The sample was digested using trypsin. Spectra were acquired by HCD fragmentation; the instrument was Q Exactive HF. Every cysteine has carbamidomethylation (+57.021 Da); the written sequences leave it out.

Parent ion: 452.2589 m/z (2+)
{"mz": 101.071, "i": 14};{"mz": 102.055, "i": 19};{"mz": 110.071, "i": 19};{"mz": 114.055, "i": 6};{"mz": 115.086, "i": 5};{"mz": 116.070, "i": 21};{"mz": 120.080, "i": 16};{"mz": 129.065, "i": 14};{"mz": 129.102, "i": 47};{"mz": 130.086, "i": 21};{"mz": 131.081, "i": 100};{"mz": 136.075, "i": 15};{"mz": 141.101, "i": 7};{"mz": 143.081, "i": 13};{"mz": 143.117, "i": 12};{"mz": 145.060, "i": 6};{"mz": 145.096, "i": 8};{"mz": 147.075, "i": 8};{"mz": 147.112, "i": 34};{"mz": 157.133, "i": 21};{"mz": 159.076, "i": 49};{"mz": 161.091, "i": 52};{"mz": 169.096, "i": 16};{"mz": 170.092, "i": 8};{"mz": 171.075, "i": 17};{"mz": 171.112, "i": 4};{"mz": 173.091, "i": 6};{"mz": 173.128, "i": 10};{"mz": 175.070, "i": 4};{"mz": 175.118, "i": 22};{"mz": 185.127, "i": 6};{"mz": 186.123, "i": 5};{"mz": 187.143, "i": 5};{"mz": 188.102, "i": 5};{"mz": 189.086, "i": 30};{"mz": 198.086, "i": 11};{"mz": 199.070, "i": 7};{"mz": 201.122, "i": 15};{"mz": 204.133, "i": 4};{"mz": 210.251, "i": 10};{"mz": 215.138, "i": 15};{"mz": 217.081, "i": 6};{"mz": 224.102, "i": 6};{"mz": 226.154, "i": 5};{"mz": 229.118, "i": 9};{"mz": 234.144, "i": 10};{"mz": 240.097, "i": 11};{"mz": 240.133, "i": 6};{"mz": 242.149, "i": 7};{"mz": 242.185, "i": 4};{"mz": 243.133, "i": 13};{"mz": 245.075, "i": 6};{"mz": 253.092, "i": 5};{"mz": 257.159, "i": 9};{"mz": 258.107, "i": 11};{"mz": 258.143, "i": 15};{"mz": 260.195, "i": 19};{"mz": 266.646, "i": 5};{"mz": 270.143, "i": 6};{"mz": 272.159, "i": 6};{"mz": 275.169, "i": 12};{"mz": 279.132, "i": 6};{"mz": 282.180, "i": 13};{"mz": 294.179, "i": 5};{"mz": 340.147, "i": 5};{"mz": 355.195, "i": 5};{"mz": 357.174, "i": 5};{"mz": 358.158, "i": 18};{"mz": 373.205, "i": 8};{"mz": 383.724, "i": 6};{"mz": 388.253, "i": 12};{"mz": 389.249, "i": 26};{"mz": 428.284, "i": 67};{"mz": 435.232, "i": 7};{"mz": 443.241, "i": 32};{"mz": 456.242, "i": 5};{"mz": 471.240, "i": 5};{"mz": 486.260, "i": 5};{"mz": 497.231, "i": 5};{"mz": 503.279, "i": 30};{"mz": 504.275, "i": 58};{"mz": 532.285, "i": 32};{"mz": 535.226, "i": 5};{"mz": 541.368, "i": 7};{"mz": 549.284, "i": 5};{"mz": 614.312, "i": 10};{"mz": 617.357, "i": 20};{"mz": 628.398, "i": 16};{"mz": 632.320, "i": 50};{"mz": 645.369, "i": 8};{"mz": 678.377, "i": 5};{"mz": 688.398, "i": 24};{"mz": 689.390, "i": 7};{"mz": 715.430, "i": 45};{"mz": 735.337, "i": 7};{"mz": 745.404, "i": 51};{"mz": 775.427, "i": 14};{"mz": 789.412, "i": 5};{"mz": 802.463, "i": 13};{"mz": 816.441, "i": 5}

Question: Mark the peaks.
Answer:
y1: 147.112
y2: 260.195
y4: 428.284
y5: 541.368
y6: 628.398
y7: 715.430
y8: 802.463
b2: 189.086
y1-H2O: 129.102
y1-NH3: 130.086
y2-H2O: 242.185
b2-H2O: 171.075
b3-H2O: 258.107
a2: 161.091
internal LPA: 282.180

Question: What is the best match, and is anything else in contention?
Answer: TSSSLPAIK
Confidence: near certain